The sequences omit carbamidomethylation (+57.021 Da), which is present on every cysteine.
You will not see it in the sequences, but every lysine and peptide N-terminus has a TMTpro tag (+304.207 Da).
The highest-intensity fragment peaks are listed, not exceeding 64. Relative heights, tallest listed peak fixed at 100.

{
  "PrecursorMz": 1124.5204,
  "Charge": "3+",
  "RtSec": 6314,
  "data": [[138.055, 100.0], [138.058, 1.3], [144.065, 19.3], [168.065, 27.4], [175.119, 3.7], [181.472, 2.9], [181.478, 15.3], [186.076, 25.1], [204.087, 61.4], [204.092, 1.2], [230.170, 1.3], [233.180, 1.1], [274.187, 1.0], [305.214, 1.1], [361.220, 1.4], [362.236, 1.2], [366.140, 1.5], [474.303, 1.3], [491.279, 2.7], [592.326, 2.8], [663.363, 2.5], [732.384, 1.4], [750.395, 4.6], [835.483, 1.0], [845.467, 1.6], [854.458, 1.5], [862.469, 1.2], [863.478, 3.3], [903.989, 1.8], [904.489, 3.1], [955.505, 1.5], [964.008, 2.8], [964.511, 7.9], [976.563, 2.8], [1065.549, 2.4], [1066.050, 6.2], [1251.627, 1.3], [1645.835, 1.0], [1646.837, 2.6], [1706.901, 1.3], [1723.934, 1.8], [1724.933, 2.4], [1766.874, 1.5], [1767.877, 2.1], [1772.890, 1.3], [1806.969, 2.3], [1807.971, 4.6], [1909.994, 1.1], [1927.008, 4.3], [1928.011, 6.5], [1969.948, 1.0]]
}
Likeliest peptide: GETASLLCNISVR, glycosylated (about 1648 Da of glycan, composition uncertain) - 90%
Observed mass: 3370.539 Da
Ions assigned:
- y1, 175.119
- y2, 274.187
- y3, 361.220
- y4, 474.303
- b1, 362.236
- b2, 491.279
- b3, 592.326
- b4, 663.363
- b5, 750.395
- b6, 863.478
- b7, 976.563
- b5-H2O, 732.384
- b6-H2O, 845.467
- a6, 835.483
- HexNAc fragment, 138.055
- HexNAc fragment, 144.065
- HexNAc-2H2O, 168.065
- HexNAc-H2O, 186.076
- HexNAc, 204.087
- HexHexNAc, 366.140
- Y0(2+), 862.469
- Y1(2+), 964.008
- Y2(2+), 1065.549
- Y0, 1723.934
- Y1, 1927.008
- cleaved tag, 305.214
- Y0+i, 1724.933
- Y1+i, 1928.011

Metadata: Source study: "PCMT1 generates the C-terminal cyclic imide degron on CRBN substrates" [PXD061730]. The study's record names Homo sapiens and Mus musculus. Urea lysis, reduction and alkylation, methanol-chloroform precipitation, Lys-C/trypsin digestion, TMTpro 16-plex labelling, high-pH reverse-phase fractionation into 20 pooled fractions, LC-MS/MS on an Orbitrap Eclipse. Sample conditions: run type: fraction series; material: hippocampus; tmt channels: wild type and Crbn knockout mice (4 each); fraction: 10. Digestion protease: trypsin. Spectra were acquired by HCD fragmentation; the instrument was Orbitrap Eclipse.